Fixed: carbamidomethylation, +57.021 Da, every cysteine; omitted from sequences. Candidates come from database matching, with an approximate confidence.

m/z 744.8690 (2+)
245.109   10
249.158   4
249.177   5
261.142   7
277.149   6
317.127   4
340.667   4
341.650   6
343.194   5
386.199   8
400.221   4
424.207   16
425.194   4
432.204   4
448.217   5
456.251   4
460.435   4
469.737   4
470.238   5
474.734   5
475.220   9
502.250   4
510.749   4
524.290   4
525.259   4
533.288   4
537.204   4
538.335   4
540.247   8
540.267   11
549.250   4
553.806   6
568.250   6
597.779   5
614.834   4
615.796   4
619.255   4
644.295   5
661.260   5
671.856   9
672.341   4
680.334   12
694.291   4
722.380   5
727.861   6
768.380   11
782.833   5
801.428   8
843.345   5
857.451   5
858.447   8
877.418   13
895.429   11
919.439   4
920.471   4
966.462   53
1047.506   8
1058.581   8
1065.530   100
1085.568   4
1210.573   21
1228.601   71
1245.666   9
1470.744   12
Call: SHDLNLSQAVYLE (0.99)
Modified residues: none; Backbone bonds with an ion: 6 of 12; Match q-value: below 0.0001; Protein: Octaprenyl diphosphate synthase (CCNA_02198, A0A0H3C986); Position in protein: 165-177; Precursor neutral mass: 1487.723 Da; Specificity: one end was not made by the enzyme; Stretches of unproven order: S1-L6, L12-E13
Ions assigned: 261.142 = y(2); 340.667 = b(6)(2+); 400.221 = internal-LSQA; 424.207 = y(3); 448.217 = b(8)(2+); 474.734 = b(9)-H2O(2+); 475.220 = b(9)-NH3(2+); 549.250 = b(5)-H2O; 680.334 = b(6); 722.380 = y(6); 877.418 = b(8)-H2O; 895.429 = b(8); 966.462 = b(9); 1047.506 = b(10)-H2O; 1065.530 = b(10); 1210.573 = b(11)-H2O; 1228.601 = b(11)

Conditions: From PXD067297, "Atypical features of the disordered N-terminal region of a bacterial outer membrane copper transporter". The specimen is from Caulobacter vibrioides NA1000. Conditions of this sample: strain: NA1000; medium: PYE. Proteolytic enzyme: trypsin. Instrument used: timsTOF Pro.